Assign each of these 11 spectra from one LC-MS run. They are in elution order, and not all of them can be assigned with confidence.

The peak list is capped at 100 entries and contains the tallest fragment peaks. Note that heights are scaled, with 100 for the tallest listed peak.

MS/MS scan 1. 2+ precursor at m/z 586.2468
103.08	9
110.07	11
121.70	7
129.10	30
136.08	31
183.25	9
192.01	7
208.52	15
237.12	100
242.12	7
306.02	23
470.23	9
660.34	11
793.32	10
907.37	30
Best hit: TYNC[Carbamidomethyl]YHEGK - good, 90%
Cleavages seen: 3 of 8; Observed mass: 1170.479 Da
What each peak is: 470.23 is y4, 793.32 is y6, 907.37 is y7, 129.10 is y1-H2O, 237.12 is a2, 110.07 is immonium H, 136.08 is immonium Y

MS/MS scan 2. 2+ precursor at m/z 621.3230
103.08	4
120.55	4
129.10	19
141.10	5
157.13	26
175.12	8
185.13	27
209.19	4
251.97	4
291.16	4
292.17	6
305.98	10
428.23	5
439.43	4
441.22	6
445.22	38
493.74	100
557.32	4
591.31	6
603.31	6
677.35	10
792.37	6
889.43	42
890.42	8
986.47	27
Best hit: ALAPPDVHHER - firm, 99%
Cleavages seen: 7 of 10; Observed mass: 1240.631 Da
What each peak is: 175.12 is y1, 441.22 is y3, 677.35 is y5, 792.37 is y6, 889.43 is y7, 445.22 is y7++, 986.47 is y8, 493.74 is y8++, 185.13 is b2, 157.13 is a2

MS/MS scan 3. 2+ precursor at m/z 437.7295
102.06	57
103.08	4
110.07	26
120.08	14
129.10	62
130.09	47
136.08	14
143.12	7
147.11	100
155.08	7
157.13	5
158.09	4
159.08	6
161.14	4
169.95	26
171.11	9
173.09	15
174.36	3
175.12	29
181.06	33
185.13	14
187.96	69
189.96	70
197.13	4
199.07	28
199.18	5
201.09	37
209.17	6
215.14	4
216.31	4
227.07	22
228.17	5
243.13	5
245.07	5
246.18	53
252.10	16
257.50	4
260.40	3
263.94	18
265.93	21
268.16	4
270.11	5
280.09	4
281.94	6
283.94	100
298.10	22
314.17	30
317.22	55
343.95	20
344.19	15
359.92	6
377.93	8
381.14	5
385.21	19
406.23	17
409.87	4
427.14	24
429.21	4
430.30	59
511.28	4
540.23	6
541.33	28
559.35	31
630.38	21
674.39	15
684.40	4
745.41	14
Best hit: EDAELAVK - firm, 99%
Cleavages seen: 7 of 7; Observed mass: 873.444 Da
What each peak is: 147.11 is y1, 246.18 is y2, 317.22 is y3, 430.30 is y4, 559.35 is y5, 630.38 is y6, 745.41 is y7, 245.07 is b2, 129.10 is y1-H2O, 130.09 is y1-NH3, 228.17 is y2-H2O, 541.33 is y5-H2O, 227.07 is b2-H2O, 298.10 is b3-H2O, 427.14 is b4-H2O, 540.23 is b5-H2O, 102.06 is a1, 429.21 is prec-NH3++, 314.17 is int AEL, 385.21 is int AELA

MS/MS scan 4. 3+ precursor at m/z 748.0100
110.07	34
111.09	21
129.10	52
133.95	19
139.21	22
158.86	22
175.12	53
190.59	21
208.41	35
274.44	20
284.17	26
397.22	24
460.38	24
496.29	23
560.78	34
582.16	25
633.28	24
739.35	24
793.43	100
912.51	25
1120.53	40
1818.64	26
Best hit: VNQDM[Oxidation]C[Carbamidomethyl]MKVPDDPEHLAAR - speculative, 30%; VNQDMC[Carbamidomethyl]M[Oxidation]KVPDDPEHLAAR - speculative, 25%; something else - tentative, 45%
Positional isomers that this scan does not fully resolve.
Observed mass: 2241.008 Da
What each peak is (best match): 175.12 is y1, 284.17 is y5++, 793.43 is y7, 397.22 is y7++, 1120.53 is y10, 560.78 is y10++, 110.07 is immonium H

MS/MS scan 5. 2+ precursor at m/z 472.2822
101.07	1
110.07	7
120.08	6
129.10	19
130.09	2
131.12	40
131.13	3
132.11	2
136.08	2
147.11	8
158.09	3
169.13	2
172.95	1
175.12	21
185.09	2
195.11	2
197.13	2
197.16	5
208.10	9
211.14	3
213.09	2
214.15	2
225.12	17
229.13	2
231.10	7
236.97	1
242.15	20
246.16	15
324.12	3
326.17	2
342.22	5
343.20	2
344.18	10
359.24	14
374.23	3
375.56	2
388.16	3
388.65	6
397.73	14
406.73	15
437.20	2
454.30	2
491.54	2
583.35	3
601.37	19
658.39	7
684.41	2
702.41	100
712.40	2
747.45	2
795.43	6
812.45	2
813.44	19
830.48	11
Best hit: LQTELLAR - firm, 99%
Cleavages seen: 5 of 7; Observed mass: 942.550 Da
What each peak is: 175.12 is y1, 246.16 is y2, 359.24 is y3, 601.37 is y5, 702.41 is y6, 242.15 is b2, 343.20 is b3, 158.09 is y1-NH3, 229.13 is y2-NH3, 342.22 is y3-NH3, 583.35 is y5-H2O, 684.41 is y6-H2O, 813.44 is y7-NH3, 406.73 is y7-H2O++, 225.12 is b2-NH3, 326.17 is b3-NH3, 214.15 is a2, 213.09 is int TE-H2O, 231.10 is int TE, 344.18 is int TEL, 101.07 is immonium Q

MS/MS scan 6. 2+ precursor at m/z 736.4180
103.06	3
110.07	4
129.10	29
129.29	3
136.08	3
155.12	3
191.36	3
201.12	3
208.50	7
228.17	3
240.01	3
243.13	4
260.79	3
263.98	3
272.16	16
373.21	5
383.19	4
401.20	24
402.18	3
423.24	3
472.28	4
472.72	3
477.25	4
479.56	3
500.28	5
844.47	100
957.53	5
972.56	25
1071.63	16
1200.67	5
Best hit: TGLEVKPFITNPR - good, 90%
Cleavages seen: 5 of 12; Observed mass: 1470.821 Da
What each peak is: 844.47 is y7, 972.56 is y8, 1071.63 is y9, 272.16 is b3, 401.20 is b4, 500.28 is b5, 1200.67 is b11, 383.19 is b4-H2O, 373.21 is a4, 472.28 is a5, 228.17 is int VK, 243.13 is int LE

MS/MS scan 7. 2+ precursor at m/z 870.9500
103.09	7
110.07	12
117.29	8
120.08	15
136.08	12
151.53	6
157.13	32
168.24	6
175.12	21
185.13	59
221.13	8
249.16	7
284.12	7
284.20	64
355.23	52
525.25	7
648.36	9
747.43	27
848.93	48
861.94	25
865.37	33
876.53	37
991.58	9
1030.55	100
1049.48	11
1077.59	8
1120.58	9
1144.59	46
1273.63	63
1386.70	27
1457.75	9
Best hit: TFTRDEDLAVFLASR - good, 90%
Cleavages seen: 5 of 14; Observed mass: 1739.885 Da
What each peak is: 175.12 is y1, 876.53 is y8, 991.58 is y9, 1120.58 is y10, 865.37 is b7, 1049.48 is b9, 525.25 is b9++, 221.13 is a2, 861.94 is prec-H2O++, 120.08 is immonium F
Probably mixed in: AIVAIENPADVSVISSR, charge 2, m/z 870.98; its peaks: 185.13 is b2, 284.20 is b3, 355.23 is b4, 648.36 is y6, 1030.55 is y10, 1144.59 is y11, 1273.63 is y12

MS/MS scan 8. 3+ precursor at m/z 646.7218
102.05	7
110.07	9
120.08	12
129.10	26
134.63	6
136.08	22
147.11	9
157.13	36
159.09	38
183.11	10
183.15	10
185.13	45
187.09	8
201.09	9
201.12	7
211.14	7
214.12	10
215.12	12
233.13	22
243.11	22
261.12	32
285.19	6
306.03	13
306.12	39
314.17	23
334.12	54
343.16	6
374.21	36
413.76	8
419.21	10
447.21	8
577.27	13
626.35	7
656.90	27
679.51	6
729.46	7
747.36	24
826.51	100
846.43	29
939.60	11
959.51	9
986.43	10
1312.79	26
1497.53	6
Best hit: IAEVGGVPYLLPLVNQKK - good, 90%
Cleavages seen: 7 of 17; Observed mass: 1937.144 Da
What each peak is: 147.11 is y1, 729.46 is y6, 826.51 is y7, 413.76 is y7++, 939.60 is y8, 1312.79 is y11, 656.90 is y11++, 185.13 is b2, 314.17 is b3, 626.35 is b7, 129.10 is y1-H2O, 157.13 is a2, 214.12 is int VGG, 343.16 is int EVGG, 374.21 is int PYL, 102.05 is immonium E, 136.08 is immonium Y

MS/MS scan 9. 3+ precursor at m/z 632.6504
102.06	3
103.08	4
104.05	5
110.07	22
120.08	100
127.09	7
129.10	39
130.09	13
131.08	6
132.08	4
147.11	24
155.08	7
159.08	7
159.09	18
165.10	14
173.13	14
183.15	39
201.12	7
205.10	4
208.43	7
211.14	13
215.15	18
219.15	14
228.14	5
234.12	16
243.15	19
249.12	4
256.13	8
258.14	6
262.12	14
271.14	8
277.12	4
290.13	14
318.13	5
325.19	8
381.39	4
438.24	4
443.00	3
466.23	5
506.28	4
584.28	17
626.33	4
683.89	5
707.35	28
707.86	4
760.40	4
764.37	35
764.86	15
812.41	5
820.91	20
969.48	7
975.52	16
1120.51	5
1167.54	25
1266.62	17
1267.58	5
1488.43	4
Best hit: TGPLNFVTC[Carbamidomethyl]MRETLEK - good, 90%
Cleavages seen: 7 of 15; Observed mass: 1894.929 Da
What each peak is: 147.11 is y1, 1167.54 is y9, 584.28 is y9++, 1266.62 is y10, 707.35 is y11++, 764.37 is y12++, 820.91 is y13++, 159.08 is b2, 256.13 is b3, 129.10 is y1-H2O, 130.09 is y1-NH3, 258.14 is y2-H2O, 812.41 is y13-NH3++, 466.23 is b5-NH3, 131.08 is a2, 228.14 is a3, 127.09 is int GP-CO, 155.08 is int GP, 173.13 is int VT-CO, 183.15 is int PL-CO, 201.12 is int VT, 211.14 is int PL, 234.12 is int NF-CO, 262.12 is int NF, 325.19 is int PLN, 102.06 is immonium E, 104.05 is immonium M, 120.08 is immonium F

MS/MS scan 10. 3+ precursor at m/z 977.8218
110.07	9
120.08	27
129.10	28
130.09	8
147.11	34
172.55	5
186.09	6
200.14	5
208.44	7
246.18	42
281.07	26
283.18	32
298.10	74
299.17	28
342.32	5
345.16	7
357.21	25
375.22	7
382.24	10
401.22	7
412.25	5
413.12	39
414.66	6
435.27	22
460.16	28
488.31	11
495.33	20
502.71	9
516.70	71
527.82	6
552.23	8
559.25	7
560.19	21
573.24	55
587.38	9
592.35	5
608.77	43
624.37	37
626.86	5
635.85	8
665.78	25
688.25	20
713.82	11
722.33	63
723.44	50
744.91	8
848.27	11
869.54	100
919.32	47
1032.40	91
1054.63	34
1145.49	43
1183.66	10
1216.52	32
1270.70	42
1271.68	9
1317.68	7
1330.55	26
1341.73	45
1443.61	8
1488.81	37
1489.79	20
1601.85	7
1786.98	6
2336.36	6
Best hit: C[Carbamidomethyl]HDFQC[Carbamidomethyl]ALLANLFASEGQPGKVIEVK - firm, 99%
Cleavages seen: 21 of 25; Observed mass: 2930.444 Da
What each peak is: 147.11 is y1, 246.18 is y2, 375.22 is y3, 488.31 is y4, 587.38 is y5, 869.54 is y8, 435.27 is y8++, 1054.63 is y10, 527.82 is y10++, 1183.66 is y11, 1270.70 is y12, 635.85 is y12++, 1341.73 is y13, 1488.81 is y14, 744.91 is y14++, 1786.98 is y17, 1317.68 is y24++, 298.10 is b2, 413.12 is b3, 560.19 is b4, 688.25 is b5, 848.27 is b6, 919.32 is b7, 460.16 is b7++, 1032.40 is b8, 516.70 is b8++, 1145.49 is b9, 573.24 is b9++, 1216.52 is b10, 608.77 is b10++, 1330.55 is b11, 665.78 is b11++, 722.33 is b12++, 129.10 is y1-H2O, 130.09 is y1-NH3, 357.21 is y3-H2O, 626.86 is y12-H2O++, 713.82 is b12-NH3++, 186.09 is int AN, 283.18 is int PGK, 299.17 is int LAN, 345.16 is int C[Carbamidomethyl]AL, 382.24 is int PGKV, 412.25 is int LLAN, 495.33 is int PGKVI, 624.37 is int PGKVIE, 110.07 is immonium H, 120.08 is immonium F

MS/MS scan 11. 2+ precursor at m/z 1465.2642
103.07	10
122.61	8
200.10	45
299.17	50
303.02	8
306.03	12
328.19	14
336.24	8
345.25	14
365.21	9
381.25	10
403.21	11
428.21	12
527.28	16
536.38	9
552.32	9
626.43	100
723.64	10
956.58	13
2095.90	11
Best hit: AQVIDLQAEGYWEELLDTTQPAIVVK - tentative, 60%; something else - tentative, 40%
Observed mass: 2928.514 Da
What each peak is: 345.25 is y3, 626.43 is y6, 956.58 is y9, 200.10 is b2, 299.17 is b3, 527.28 is b5, 328.19 is int VID, 381.25 is int PAIV, 428.21 is int DLQA

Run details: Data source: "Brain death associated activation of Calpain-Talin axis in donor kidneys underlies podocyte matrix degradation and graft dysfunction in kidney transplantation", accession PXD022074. The origin of the sample is Homo sapiens. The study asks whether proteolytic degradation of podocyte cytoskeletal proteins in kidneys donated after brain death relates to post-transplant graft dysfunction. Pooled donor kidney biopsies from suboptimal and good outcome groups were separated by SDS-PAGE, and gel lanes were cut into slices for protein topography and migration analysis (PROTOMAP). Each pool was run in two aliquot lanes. Sample details: run type: fraction series; material: kidney cortex biopsy, pooled; fraction: gel slice 16. Peptides were generated by digestion with trypsin. Recorded on Q Exactive HF.